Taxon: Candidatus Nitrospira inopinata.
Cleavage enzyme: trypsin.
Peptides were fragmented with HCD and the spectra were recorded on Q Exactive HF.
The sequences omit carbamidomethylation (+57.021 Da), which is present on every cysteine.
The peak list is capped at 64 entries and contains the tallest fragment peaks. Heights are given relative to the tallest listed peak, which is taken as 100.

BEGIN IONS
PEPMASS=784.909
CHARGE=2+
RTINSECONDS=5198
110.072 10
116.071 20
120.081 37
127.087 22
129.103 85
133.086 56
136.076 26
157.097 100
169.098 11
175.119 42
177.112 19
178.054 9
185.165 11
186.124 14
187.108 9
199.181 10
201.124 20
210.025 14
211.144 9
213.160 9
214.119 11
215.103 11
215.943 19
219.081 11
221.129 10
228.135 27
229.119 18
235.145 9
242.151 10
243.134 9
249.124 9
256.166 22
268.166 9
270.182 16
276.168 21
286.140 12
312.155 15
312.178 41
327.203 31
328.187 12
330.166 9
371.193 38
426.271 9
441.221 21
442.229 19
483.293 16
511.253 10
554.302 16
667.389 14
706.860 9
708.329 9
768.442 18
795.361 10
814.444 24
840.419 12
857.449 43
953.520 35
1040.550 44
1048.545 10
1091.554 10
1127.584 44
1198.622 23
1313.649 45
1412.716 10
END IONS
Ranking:
1. (carb)-IVDASSGQTLLEHR	0.90
Calculated mass: 1567.7954 Da
Intensity explained: 51%
Cleavages seen: 12 of 13
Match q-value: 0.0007
From protein: Isocitrate dehydrogenase [NADP] (idh, A0A0S4KL79)
Precursor neutral mass: 1567.803 Da
Fragment ions:
175.119,y1
312.178,y2
441.221,y3
554.302,y4
667.389,y5
768.442,y6
953.520,y8
1040.550,y9
1127.584,y10
1198.622,y11
1313.649,y12
1412.716,y13
706.860,y13++
157.097,b1
256.166,b2
371.193,b3
442.229,b4
511.253,b5-H2O
129.103,a1
187.108,internal VD-CO
215.103,internal VD
243.134,internal LE
286.140,internal VDA
110.072,immonium H